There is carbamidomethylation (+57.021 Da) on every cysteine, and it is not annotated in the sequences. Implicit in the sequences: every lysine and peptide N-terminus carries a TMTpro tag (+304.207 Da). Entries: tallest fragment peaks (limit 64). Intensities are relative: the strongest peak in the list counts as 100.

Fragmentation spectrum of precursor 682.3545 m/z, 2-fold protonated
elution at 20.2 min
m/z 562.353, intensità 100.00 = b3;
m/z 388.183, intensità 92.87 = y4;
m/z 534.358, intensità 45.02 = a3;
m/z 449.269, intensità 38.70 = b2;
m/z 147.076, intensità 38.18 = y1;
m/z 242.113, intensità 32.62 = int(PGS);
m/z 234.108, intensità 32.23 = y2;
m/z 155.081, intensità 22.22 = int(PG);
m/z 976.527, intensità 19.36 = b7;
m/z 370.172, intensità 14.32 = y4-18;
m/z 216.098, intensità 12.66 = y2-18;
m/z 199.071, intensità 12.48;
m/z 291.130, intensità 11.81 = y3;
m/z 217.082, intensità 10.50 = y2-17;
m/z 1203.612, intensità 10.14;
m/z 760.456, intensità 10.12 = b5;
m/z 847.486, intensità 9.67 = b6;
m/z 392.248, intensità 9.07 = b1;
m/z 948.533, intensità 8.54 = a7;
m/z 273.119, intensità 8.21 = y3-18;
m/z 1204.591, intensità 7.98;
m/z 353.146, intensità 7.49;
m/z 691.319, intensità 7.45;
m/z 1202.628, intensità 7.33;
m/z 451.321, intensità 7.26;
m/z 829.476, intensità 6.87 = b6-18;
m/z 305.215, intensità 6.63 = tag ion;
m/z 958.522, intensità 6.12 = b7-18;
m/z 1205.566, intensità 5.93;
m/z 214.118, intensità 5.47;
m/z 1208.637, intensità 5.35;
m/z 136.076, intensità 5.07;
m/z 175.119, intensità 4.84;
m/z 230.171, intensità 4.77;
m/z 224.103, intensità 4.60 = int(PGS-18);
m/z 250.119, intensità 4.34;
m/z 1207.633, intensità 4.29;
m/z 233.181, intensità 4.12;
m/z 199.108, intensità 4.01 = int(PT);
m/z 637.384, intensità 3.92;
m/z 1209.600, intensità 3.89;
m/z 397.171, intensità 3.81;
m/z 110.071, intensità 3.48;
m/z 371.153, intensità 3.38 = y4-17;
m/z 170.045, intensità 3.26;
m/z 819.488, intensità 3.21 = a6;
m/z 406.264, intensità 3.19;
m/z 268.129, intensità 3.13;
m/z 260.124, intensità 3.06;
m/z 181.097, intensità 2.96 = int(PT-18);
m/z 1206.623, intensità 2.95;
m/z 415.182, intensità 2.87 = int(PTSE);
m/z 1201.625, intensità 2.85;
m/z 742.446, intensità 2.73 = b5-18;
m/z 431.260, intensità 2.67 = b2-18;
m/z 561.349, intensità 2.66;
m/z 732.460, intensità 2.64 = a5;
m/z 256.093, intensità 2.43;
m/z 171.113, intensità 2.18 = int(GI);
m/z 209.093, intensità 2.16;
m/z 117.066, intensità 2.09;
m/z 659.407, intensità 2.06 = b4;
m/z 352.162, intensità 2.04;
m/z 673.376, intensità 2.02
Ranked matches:
1) SGIPTSEPGSQ: high, 99%
Modified residues: only the fixed ones
Calculated mass: 1362.6952 Da
Error: -0.5 ppm
Share of listed intensity explained: 79%
Backbone bonds with an ion: 10 of 10
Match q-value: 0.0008
Protein match: Dedicator of cytokinesis protein 5 (DOCK5, Q9H7D0)
Protein positions: 1860-1870
Measured neutral mass: 1362.694 Da

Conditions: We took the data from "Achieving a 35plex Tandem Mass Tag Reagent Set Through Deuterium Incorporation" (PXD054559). The specimen is from Homo sapiens. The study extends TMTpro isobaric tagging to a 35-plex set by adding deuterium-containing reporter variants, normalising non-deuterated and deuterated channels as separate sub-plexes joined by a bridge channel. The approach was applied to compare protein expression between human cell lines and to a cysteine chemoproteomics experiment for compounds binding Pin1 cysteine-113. The sample: material: cells. enzyme=trypsin. The fragments were produced by HCD.